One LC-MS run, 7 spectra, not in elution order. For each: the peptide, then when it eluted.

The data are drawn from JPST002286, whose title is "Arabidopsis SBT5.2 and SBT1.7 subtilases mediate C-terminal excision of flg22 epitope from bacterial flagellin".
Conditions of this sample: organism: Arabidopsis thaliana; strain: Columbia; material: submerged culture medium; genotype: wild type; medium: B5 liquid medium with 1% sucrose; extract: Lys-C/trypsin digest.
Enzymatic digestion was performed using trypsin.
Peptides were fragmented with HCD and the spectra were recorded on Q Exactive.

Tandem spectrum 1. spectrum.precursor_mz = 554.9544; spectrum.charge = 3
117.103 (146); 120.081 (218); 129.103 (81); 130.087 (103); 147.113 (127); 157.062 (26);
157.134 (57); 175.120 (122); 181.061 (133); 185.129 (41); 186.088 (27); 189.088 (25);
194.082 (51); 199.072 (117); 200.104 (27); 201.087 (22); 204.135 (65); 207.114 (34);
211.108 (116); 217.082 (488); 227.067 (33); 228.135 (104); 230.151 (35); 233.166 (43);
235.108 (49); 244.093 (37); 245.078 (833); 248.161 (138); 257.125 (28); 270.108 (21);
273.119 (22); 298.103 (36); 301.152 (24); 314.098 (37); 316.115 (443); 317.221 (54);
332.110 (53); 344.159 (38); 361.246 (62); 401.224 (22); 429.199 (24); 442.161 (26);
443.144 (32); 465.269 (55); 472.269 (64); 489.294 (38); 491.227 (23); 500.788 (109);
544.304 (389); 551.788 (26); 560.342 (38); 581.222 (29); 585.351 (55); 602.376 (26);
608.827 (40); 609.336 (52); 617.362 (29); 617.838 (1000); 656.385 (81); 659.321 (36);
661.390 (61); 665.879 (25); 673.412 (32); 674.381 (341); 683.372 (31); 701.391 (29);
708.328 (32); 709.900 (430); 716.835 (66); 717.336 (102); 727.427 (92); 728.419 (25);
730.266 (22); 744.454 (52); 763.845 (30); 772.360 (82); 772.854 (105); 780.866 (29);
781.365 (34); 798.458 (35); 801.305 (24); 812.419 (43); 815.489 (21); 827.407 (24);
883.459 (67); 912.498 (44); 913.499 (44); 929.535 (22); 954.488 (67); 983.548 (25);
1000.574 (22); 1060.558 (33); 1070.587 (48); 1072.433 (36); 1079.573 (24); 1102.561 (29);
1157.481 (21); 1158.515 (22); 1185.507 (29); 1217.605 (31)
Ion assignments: 175.120 -> y1 | 489.294 -> y4 | 602.376 -> y5 | 673.412 -> y6 | 744.454 -> y7 | 815.489 -> y8 | 929.535 -> y9 | 465.269 -> y9²⁺ | 1000.574 -> y10 | 500.788 -> y10²⁺ | 544.304 -> y11²⁺ | 617.838 -> y12²⁺ | 674.381 -> y13²⁺ | 709.900 -> y14²⁺ | 245.078 -> b2 | 316.115 -> b3 | 429.199 -> b4 | 401.224 -> y3-NH3 | 472.269 -> y4-NH3 | 585.351 -> y5-NH3 | 656.385 -> y6-NH3 | 727.427 -> y7-NH3 | 798.458 -> y8-NH3 | 912.498 -> y9-NH3 | 983.548 -> y10-NH3 | 701.391 -> y14-NH3²⁺ | 227.067 -> b2-H2O | 298.103 -> b3-H2O | 217.082 -> a2 | 157.134 -> AL-CO internal | 185.129 -> AL internal | 186.088 -> AN internal | 201.087 -> EA internal | 207.114 -> FS-CO internal | 235.108 -> FS internal | 257.125 -> ANA internal | 273.119 -> SAN internal | 344.159 -> SANA internal | 120.081 -> F immonium | 913.499 -> y9-NH3 13C
Peptide matches: {"DEALFSANAAALASRR": "high"}
Retention time: 44.2 min

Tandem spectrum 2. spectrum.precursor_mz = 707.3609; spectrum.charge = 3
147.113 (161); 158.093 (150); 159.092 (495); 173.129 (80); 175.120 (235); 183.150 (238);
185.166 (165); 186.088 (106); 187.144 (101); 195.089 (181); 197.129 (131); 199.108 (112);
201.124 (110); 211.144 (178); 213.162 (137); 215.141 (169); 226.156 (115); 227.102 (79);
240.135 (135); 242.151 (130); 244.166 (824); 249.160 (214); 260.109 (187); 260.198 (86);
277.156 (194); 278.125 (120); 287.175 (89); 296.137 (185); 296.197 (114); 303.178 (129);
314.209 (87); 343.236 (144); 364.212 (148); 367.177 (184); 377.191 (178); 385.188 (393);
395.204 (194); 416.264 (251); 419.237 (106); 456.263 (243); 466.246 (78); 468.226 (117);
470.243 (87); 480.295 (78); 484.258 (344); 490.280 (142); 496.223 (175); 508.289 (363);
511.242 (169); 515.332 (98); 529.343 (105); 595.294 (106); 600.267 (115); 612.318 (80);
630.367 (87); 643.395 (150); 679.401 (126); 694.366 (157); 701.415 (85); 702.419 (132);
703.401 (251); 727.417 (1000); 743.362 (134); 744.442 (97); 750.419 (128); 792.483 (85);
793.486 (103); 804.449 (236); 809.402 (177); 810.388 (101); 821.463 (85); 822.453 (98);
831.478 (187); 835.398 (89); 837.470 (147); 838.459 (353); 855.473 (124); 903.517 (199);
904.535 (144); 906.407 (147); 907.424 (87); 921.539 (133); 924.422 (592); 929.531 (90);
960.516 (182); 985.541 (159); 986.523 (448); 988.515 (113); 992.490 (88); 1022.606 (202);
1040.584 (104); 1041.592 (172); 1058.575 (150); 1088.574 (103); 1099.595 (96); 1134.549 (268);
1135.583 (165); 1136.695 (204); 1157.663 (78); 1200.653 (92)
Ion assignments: 147.113 -> y1 | 244.166 -> y2 | 343.236 -> y3 | 630.367 -> y5 | 727.417 -> y6 | 364.212 -> y6²⁺ | 855.473 -> y7 | 986.523 -> y8 | 1099.595 -> y9 | 195.089 -> b2 | 296.137 -> b3 | 395.204 -> b4 | 508.289 -> b5 | 694.366 -> b6 | 809.402 -> b7 | 924.422 -> b8 | 511.242 -> b9²⁺ | 1134.549 -> b10 | 226.156 -> y2-H2O | 837.470 -> y7-H2O | 838.459 -> y7-NH3 | 419.237 -> y7-H2O²⁺ | 278.125 -> b3-H2O | 377.191 -> b4-H2O | 490.280 -> b5-H2O | 906.407 -> b8-H2O | 480.295 -> a5 | 173.129 -> TV-CO internal | 183.150 -> PL-CO internal | 185.166 -> VL-CO internal | 197.129 -> VP internal | 199.108 -> PT internal | 201.124 -> TV internal | 211.144 -> PL internal | 213.162 -> VL internal | 260.109 -> MQ internal | 296.197 -> TVL-H2O internal | 314.209 -> TVL internal | 367.177 -> PTW-H2O internal | 385.188 -> PTW internal | 470.243 -> PLMQ internal | 484.258 -> PTWV internal | 159.092 -> W immonium
Peptide matches: {"GHTVLWDDPLMQPTWVPK": "high"}
Retention time: 65.4 min

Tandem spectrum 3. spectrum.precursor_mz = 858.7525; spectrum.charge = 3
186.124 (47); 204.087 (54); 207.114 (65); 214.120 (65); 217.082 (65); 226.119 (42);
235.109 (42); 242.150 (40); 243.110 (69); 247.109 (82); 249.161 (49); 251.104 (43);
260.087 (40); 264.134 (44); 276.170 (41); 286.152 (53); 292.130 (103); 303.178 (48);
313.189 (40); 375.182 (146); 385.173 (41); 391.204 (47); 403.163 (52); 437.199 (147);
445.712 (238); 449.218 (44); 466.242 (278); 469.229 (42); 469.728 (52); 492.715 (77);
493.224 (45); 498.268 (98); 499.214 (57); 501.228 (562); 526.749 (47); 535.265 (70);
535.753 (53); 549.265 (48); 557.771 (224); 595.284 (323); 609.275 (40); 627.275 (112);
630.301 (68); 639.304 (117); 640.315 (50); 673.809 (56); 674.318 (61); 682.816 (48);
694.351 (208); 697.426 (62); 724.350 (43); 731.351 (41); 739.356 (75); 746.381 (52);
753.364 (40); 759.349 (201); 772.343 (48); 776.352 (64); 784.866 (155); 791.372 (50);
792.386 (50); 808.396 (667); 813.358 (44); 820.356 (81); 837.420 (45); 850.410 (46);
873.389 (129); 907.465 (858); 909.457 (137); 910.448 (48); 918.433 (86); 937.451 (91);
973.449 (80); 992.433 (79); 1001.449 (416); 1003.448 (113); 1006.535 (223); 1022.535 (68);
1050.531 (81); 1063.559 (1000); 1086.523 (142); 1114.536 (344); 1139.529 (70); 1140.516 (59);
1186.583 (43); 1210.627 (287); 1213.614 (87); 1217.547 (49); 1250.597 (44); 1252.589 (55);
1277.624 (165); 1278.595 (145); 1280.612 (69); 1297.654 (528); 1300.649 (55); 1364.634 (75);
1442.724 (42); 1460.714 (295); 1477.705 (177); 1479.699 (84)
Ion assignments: 303.178 -> y2 | 466.242 -> y3 | 595.284 -> y4 | 694.351 -> y5 | 808.396 -> y6 | 907.465 -> y7 | 1006.535 -> y8 | 1063.559 -> y9 | 1210.627 -> y10 | 1297.654 -> y11 | 1460.714 -> y12 | 375.182 -> b3 | 630.301 -> b6 | 759.349 -> b7 | 873.389 -> b8 | 437.199 -> b8²⁺ | 1001.449 -> b9 | 501.228 -> b9²⁺ | 1114.536 -> b10 | 557.771 -> b10²⁺ | 639.304 -> b11²⁺ | 1364.634 -> b12 | 682.816 -> b12²⁺ | 784.866 -> b14²⁺ | 286.152 -> y2-NH3 | 449.218 -> y3-NH3 | 791.372 -> y6-NH3 | 1442.724 -> y12-H2O | 937.451 -> b9-CH4SO | 492.715 -> b9-NH3²⁺ | 1050.531 -> b10-CH4SO | 673.809 -> b12-H2O²⁺ | 776.352 -> b14-NH3²⁺ | 731.351 -> a7 | 973.449 -> a9 | 837.420 -> precursor-CH4SO³⁺ | 186.124 -> VN-CO internal | 207.114 -> SF-CO internal | 214.120 -> VN internal | 235.109 -> SF internal | 242.150 -> QL internal | 243.110 -> NQ internal | 251.104 -> YS internal | 264.134 -> YQ-CO internal | 292.130 -> YQ internal | 313.189 -> VVN internal | 385.173 -> PGTE internal | 499.214 -> PGTEN internal | 627.275 -> PGTENQ internal
Peptide matches: {"M(ox)ARPGTENQLYSFGVVNVEYQR": "high"}
Retention time: 51.3 min

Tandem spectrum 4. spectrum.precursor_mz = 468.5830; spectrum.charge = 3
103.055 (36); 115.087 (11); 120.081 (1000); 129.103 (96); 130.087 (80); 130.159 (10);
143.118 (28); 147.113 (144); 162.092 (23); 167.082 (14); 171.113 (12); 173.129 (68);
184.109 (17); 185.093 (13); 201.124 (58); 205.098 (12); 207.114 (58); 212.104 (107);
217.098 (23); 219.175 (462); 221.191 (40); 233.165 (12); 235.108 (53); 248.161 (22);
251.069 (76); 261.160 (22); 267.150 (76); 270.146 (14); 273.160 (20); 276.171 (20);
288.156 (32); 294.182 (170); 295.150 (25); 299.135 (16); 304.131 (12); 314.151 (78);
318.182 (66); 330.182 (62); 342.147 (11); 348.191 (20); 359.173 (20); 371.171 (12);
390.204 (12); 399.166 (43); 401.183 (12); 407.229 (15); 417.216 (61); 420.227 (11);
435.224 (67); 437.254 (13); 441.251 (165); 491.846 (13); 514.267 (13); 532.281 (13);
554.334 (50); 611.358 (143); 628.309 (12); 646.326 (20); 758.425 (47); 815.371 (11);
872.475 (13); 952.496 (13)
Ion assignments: 147.113 -> y1 | 294.182 -> y2 | 441.251 -> y3 | 554.334 -> y4 | 611.358 -> y5 | 758.425 -> y6 | 872.475 -> y7 | 235.108 -> b2 | 348.191 -> b3 | 435.224 -> b4 | 532.281 -> b5 | 646.326 -> b6 | 129.103 -> y1-H2O | 130.087 -> y1-NH3 | 276.171 -> y2-H2O | 952.496 -> y8-NH3 | 217.098 -> b2-H2O | 330.182 -> b3-H2O | 417.216 -> b4-H2O | 514.267 -> b5-H2O | 628.309 -> b6-H2O | 207.114 -> a2 | 407.229 -> a4 | 143.118 -> GI-CO internal | 167.082 -> SP-H2O internal | 171.113 -> GI internal | 173.129 -> SL-CO internal | 184.109 -> PN-CO internal | 185.093 -> SP internal | 201.124 -> SL internal | 205.098 -> FG internal | 212.104 -> PN internal | 233.165 -> IF-CO internal | 261.160 -> IF internal | 270.146 -> SLS-H2O internal | 288.156 -> SLS internal | 299.135 -> SPN internal | 318.182 -> FGI internal | 359.173 -> PNF internal | 120.081 -> F immonium
Peptide matches: {"FSLSPNFGIFFK": "high"}
Retention time: 74.7 min

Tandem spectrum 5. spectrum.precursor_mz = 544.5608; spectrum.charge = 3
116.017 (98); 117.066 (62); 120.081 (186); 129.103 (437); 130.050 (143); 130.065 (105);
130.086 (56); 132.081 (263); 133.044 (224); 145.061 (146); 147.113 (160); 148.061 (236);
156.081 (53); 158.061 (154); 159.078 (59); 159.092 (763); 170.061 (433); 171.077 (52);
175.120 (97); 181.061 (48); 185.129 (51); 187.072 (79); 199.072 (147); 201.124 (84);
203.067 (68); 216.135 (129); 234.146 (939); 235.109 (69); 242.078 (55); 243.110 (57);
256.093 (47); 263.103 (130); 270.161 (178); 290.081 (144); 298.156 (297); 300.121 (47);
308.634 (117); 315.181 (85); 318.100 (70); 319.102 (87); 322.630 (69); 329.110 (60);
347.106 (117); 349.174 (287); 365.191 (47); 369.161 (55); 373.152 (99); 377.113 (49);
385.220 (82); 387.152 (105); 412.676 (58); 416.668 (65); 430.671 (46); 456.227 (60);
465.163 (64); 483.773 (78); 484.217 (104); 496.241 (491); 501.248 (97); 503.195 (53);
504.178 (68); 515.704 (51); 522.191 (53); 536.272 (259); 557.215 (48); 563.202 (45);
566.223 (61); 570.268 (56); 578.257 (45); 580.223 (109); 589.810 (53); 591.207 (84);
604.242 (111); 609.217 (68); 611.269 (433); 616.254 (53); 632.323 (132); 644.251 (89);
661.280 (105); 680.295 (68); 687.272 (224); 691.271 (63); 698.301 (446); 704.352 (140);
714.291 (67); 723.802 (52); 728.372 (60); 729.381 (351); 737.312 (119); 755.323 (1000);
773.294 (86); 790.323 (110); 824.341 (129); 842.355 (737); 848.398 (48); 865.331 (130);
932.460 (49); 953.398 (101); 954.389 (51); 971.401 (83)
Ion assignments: 147.113 -> y1 | 234.146 -> y2 | 349.174 -> y3 | 496.241 -> y4 | 611.269 -> y5 | 698.301 -> y6 | 755.323 -> y7 | 842.355 -> y8 | 971.401 -> y9 | 566.223 -> y10²⁺ | 315.181 -> b2 | 501.248 -> b4 | 661.280 -> b5 | 790.323 -> b6 | 129.103 -> y1-H2O | 130.086 -> y1-NH3 | 216.135 -> y2-H2O | 680.295 -> y6-H2O | 737.312 -> y7-H2O | 369.161 -> y7-H2O²⁺ | 824.341 -> y8-H2O | 412.676 -> y8-H2O²⁺ | 557.215 -> y10-H2O²⁺ | 714.291 -> y13-H2O²⁺ | 298.156 -> b2-NH3 | 484.217 -> b4-NH3 | 644.251 -> b5-NH3 | 322.630 -> b5-NH3²⁺ | 773.294 -> b6-NH3 | 387.152 -> b6-NH3²⁺ | 430.671 -> b7-NH3²⁺ | 117.066 -> SG-CO internal | 145.061 -> SG internal | 159.078 -> GE-CO internal | 187.072 -> GE internal | 203.067 -> SD internal | 235.109 -> DF-CO internal | 263.103 -> DF internal | 290.081 -> EC(cam) internal | 347.106 -> GEC(cam) internal | 377.113 -> C(cam)ES internal | 465.163 -> SDFD internal | 120.081 -> F immonium | 133.044 -> C(cam) immonium | 159.092 -> W immonium
Peptide matches: {"WKGEC(cam)ESGSDFDSK": "high"}
Likely also present: RLDAGQSWR, 2+, precursor 544.78. Ions: 175.120 -> y1 | 385.220 -> b3 | 704.352 -> y6 | 728.372 -> b7 | 932.460 -> y8
Retention time: 20.8 min

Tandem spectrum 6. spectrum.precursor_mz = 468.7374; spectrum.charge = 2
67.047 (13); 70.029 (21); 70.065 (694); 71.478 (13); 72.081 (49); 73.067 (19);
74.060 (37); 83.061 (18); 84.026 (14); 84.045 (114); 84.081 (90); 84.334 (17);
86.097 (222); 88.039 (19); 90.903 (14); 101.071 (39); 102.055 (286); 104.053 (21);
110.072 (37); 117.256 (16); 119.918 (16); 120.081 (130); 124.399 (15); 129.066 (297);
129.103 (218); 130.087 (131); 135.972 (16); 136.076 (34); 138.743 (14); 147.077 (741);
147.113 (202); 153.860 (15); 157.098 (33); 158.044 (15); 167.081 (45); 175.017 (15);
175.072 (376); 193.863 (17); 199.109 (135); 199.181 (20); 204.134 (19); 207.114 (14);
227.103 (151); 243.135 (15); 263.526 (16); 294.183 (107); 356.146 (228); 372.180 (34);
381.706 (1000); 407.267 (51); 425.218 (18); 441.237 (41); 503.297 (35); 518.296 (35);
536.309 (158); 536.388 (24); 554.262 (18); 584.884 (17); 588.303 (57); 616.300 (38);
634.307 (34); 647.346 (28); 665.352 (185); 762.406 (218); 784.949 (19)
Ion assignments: 147.113 -> y1 | 294.183 -> y2 | 407.267 -> y3 | 536.309 -> y4 | 665.352 -> y5 | 762.406 -> y6 | 381.706 -> y6²⁺ | 425.218 -> y7²⁺ | 175.072 -> b2 | 129.103 -> y1-H2O | 130.087 -> y1-NH3 | 518.296 -> y4-H2O | 647.346 -> y5-H2O | 147.077 -> a2 | 199.109 -> PE-CO internal | 227.103 -> PE internal | 243.135 -> EL internal | 356.146 -> PEE internal | 372.180 -> EEL internal | 616.300 -> PEELF internal | 70.065 -> P immonium | 84.045 -> E-H2O immonium | 84.081 -> K-NH3 immonium | 86.097 -> L/I immonium | 102.055 -> E immonium | 120.081 -> F immonium
Peptide matches: {"SSPEELFK": "high"}
Retention time: 32.8 min

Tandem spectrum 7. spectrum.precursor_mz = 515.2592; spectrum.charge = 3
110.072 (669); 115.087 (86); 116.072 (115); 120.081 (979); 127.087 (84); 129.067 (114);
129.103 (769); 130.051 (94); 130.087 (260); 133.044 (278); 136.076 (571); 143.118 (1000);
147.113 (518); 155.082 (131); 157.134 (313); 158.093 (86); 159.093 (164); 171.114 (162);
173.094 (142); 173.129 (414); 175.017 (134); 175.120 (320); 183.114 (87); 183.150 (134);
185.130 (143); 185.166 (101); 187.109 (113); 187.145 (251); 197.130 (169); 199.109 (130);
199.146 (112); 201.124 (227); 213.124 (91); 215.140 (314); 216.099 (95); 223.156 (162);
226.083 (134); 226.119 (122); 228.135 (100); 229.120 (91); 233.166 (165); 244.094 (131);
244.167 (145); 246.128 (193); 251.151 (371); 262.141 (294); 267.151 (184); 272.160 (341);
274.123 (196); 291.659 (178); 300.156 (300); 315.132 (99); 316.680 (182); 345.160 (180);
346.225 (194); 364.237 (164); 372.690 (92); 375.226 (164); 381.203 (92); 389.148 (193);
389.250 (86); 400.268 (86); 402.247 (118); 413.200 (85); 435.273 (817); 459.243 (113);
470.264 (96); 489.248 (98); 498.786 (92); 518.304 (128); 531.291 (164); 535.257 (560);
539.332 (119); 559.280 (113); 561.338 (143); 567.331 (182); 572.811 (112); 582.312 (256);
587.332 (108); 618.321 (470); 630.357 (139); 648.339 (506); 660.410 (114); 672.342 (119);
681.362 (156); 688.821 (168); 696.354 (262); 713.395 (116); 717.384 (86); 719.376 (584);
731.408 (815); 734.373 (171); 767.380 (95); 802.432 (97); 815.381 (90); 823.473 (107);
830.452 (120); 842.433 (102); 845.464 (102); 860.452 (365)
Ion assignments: 147.113 -> y1 | 262.141 -> y2 | 375.226 -> y3 | 535.257 -> y4 | 648.339 -> y5 | 719.376 -> y6 | 251.151 -> b2 | 364.237 -> b3 | 435.273 -> b4 | 582.312 -> b5 | 291.659 -> b5²⁺ | 696.354 -> b6 | 413.200 -> b7²⁺ | 129.103 -> y1-H2O | 130.087 -> y1-NH3 | 346.225 -> b3-H2O | 223.156 -> a2 | 315.132 -> NEA internal | 345.160 -> AIC(cam) internal | 389.148 -> C(cam)ID internal | 110.072 -> H immonium | 133.044 -> C(cam) immonium
Peptide matches: {"HLLAM(ox)NEAIC(cam)IDK": "high"}
Retention time: 32.7 min